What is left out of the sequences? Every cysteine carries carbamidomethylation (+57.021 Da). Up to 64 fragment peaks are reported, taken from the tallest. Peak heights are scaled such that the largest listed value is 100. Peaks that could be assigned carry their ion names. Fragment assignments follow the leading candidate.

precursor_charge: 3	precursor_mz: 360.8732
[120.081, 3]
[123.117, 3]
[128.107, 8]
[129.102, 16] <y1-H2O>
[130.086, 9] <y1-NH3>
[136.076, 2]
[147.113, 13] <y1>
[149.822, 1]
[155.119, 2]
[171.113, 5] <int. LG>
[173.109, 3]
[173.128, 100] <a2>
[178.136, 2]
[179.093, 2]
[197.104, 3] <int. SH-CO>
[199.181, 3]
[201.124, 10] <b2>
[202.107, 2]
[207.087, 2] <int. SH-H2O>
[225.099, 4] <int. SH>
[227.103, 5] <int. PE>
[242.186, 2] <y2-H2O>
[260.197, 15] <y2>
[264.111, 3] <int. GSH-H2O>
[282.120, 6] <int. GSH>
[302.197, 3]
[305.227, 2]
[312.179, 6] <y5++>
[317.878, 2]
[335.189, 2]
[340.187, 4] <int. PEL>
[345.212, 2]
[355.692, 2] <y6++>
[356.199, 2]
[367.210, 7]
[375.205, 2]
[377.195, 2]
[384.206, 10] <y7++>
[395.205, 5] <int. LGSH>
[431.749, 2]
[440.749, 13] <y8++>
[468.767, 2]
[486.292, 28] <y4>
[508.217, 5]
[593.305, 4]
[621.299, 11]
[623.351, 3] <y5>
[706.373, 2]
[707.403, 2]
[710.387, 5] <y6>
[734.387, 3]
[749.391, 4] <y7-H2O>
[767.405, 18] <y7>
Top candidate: SILGSHPELK
Probability: 99%
Close rivals: none found
Calculated monoisotopic mass: 1079.5975 Da; Explained intensity: 77%; Backbone bonds with an ion: 7 of 9; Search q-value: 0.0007; Precursor neutral mass: 1079.598 Da; Residues whose order the peaks leave open: S1-I2, P7-E8

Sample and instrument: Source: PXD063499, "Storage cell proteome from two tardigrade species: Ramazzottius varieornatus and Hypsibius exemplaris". Organisms in this study: Ramazzottius varieornatus and Hypsibius exemplaris. Experimental condition: material: storage cells; treatment: starved 48 h. Digestion: trypsin. These are HCD spectra acquired on Orbitrap Exploris 480.